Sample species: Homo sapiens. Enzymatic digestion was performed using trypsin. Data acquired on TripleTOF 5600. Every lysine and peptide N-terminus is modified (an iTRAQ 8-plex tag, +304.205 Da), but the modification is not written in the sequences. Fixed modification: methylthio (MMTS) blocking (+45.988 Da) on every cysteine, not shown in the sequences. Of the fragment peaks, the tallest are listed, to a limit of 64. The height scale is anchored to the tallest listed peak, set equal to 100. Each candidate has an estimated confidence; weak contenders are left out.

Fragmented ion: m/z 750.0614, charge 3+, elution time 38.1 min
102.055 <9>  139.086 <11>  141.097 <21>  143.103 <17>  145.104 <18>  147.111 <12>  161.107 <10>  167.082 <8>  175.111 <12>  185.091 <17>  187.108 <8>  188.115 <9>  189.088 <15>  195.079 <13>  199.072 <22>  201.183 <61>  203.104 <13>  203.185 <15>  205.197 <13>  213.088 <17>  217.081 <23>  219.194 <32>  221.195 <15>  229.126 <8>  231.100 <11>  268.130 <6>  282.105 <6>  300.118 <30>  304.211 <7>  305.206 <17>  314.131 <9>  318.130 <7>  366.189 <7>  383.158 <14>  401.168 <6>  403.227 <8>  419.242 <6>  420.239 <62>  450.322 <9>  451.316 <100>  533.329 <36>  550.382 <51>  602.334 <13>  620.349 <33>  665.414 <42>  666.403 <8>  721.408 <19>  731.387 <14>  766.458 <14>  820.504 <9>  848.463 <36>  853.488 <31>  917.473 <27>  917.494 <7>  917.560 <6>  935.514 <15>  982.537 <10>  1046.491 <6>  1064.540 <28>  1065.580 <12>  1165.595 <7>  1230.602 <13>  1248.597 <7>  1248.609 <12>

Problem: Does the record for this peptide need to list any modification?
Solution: None to report.

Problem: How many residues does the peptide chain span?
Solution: 15 amino acid residues.

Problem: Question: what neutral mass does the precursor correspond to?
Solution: Computed: 2247.162 Da. Method: (m/z − 1.00728) × 3.

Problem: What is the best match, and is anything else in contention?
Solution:
1. DLSEVSETTESTDVK | near certain, 99%

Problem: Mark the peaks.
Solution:
451.316,y1
550.382,y2
665.414,y3
766.458,y4
853.488,y5
982.537,y6
420.239,b1
533.329,b2
620.349,b3
848.463,b5
935.514,b6
1064.540,b7
1165.595,b8
1065.580,y7-H2O
602.334,b3-H2O
731.387,b4-H2O
917.494,b6-H2O
1248.609,b9-H2O
185.091,internal-TT-H2O
187.108,internal-VS
189.088,internal-ST
199.072,internal-SE-H2O
203.104,internal-TT
217.081,internal-SE
300.118,internal-SET-H2O
318.130,internal-SET
102.055,imm. E